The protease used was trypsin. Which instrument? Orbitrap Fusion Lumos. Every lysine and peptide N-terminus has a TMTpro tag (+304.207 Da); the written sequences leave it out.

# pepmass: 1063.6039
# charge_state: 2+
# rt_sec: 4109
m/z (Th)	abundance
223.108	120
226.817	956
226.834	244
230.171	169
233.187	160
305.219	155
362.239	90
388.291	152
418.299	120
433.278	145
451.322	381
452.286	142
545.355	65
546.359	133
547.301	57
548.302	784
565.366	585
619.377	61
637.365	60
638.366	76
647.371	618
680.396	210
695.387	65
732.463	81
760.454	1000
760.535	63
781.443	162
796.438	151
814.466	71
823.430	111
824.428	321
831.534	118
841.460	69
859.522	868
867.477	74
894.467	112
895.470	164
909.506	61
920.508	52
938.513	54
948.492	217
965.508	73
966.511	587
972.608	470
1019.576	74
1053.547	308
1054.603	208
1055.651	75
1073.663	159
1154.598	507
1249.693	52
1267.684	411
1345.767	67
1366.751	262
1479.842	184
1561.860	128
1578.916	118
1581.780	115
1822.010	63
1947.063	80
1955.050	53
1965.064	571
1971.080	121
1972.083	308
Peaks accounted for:
m/z 451.322: y1 +K
m/z 565.366: y2 +N
m/z 680.396: y3 +D
m/z 781.443: y4 +T
m/z 909.506: y5 +Q
m/z 966.511: y6 +G
m/z 1053.547: y7 +S
m/z 1154.598: y8 +T
m/z 1267.684: y9 +L
m/z 1366.751: y10 +V
m/z 1479.842: y11 +L
m/z 1578.916: y12 +V
m/z 362.239: b1 +G
m/z 433.278: b2 +A
m/z 548.302: b3 +D
m/z 647.371: b4 +V
m/z 760.454: b5 +L
m/z 859.522: b6 +V
m/z 972.608: b7 +L
m/z 1073.663: b8 +T
m/z 1345.767: b11 +SGQ
m/z 1561.860: b13 +TD
m/z 948.492: y6-H2O
m/z 1249.693: y9-H2O
m/z 1055.651: b8-H2O
m/z 619.377: a4
m/z 732.463: a5
m/z 831.534: a6
m/z 1054.603: precursor-H2O++
Proposed peptide: GADVLVLTSGQTDNK 99%
Molecular formula: C79[13C]14H158N20[15N]4O31; Monoisotopic mass: 2125.1876 Da; Explained intensity: 62%; Bond coverage: 14 of 14; Measured neutral mass: 2125.193 Da; Residues whose order the peaks leave open: none